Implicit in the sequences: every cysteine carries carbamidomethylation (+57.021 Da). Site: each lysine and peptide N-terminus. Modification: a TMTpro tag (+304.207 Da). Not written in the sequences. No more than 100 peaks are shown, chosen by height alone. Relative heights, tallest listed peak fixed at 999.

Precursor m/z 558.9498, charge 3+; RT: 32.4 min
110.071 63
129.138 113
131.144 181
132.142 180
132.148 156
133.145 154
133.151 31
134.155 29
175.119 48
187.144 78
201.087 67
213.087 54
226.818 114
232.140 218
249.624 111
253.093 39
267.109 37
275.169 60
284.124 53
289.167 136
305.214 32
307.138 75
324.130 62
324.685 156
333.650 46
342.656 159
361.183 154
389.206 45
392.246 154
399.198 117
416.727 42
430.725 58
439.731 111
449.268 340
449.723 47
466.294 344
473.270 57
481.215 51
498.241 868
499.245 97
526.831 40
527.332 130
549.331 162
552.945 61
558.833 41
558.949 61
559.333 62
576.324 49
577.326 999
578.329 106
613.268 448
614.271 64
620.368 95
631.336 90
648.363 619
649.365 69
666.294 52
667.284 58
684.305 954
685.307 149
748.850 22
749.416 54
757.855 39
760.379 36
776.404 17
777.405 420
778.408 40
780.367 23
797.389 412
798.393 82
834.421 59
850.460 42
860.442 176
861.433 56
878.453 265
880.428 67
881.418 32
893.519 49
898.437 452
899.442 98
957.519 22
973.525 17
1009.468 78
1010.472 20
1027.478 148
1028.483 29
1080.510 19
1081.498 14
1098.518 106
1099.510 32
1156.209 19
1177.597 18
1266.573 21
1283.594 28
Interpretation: SGQAETLADHEGR - 0.99
PTMs: only the fixed ones; Mass error: -1.1 ppm; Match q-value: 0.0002; Measured neutral mass: 1673.828 Da
Marked peaks:
immonium H 110.071
tag reporter 129.138
tag reporter 131.144
tag reporter 132.142
tag reporter 132.148
tag reporter 133.145
tag reporter 133.151
tag reporter 134.155
y1 175.119
int(AE) 201.087
y2 232.140
y4++ 249.624
int(DH) 253.093
int(HE) 267.109
intact tag 305.214
y5++ 307.138
int(ADH) 324.130
y6-H2O++ 333.650
y6++ 342.656
y3 361.183
b1 392.246
y7++ 399.198
b2 449.268
y8++ 449.723
y4-NH3 481.215
y4 498.241
y4 13C 499.245
a3 549.331
precursor-H2O+++ 552.945
precursor+++ 558.949
b3 577.326
b3 13C 578.329
y5 613.268
y5 13C 614.271
a4 620.368
b4-NH3 631.336
b4 648.363
b4 13C 649.365
y6-H2O 666.294
y6-NH3 667.284
y6 684.305
y6 13C 685.307
a5 749.416
b5-NH3 760.379
b5 777.405
b5 13C 778.408
y7-NH3 780.367
y7 797.389
y7 13C 798.393
a6 850.460
b6-H2O 860.442
b6-NH3 861.433
b6 878.453
y8-H2O 880.428
y8-NH3 881.418
y8 898.437
y8 13C 899.442
b7-H2O 973.525
y9-H2O 1009.468
y9-H2O 13C 1010.472
y9 1027.478
y9 13C 1028.483
y10-H2O 1080.510
y10-NH3 1081.498
y10 1098.518
b9 1177.597
y12-NH3 1266.573
y12 1283.594

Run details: The enzyme used for digestion was trypsin. Instrument: Orbitrap Fusion Lumos.